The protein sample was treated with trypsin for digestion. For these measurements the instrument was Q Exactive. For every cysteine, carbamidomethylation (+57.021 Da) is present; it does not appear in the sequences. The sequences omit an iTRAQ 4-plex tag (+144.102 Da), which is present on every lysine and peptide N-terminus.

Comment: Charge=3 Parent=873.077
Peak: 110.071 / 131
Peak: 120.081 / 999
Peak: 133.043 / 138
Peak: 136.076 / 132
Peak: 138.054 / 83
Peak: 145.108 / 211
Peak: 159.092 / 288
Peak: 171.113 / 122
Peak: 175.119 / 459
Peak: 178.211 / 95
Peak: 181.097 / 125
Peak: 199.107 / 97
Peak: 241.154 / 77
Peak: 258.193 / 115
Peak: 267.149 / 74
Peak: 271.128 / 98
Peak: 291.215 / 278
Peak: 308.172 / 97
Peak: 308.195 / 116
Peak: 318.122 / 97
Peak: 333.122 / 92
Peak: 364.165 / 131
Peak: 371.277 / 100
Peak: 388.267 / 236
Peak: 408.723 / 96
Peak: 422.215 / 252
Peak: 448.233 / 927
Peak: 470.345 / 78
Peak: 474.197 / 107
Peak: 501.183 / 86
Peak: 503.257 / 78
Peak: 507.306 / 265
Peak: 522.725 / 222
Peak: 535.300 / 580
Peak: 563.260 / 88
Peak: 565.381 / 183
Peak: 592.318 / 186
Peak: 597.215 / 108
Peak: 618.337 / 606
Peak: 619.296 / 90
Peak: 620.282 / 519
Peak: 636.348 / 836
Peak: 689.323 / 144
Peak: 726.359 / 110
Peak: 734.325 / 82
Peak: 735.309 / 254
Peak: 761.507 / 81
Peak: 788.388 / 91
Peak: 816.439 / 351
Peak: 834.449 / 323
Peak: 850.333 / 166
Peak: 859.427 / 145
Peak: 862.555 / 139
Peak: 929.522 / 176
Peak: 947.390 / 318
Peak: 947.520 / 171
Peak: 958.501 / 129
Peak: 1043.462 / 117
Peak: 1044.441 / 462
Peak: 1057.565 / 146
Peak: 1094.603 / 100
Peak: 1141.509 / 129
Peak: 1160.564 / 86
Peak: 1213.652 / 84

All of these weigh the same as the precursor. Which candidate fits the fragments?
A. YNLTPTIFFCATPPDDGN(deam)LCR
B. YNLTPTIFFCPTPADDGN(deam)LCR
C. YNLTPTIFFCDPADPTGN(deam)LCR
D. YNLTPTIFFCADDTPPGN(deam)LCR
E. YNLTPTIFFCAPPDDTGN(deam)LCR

A
In terms of matched b and y ions, the counts are 16 for A, 13 for B, 11 for C, 11 for D and 11 for E.

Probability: 0.99
Labelled peaks: {"imm. F": 120.081, "imm. C(cam)": 133.043, "imm. Y": 136.076, "whole tag": 145.108, "TP-CO internal": 171.113, "y1+": 175.119, "TP-H2O internal": 181.097, "TP internal": 199.107, "b1+": 308.172, "y2-NH3+": 318.122, "CAT internal": 333.122, "b2+": 422.215, "y3+": 448.233, "y8++": 474.197, "a3+": 507.306, "y9++": 522.725, "b3+": 535.300, "y4+": 563.260, "PPDDGN(deam) internal": 597.215, "b4-H2O+": 618.337, "y5+": 620.282, "b4+": 636.348, "y6+": 735.309, "b6-H2O+": 816.439, "b6+": 834.449, "y7+": 850.333, "b7-H2O+": 929.522, "y8+": 947.390, "y9+": 1044.441, "b8+": 1094.603}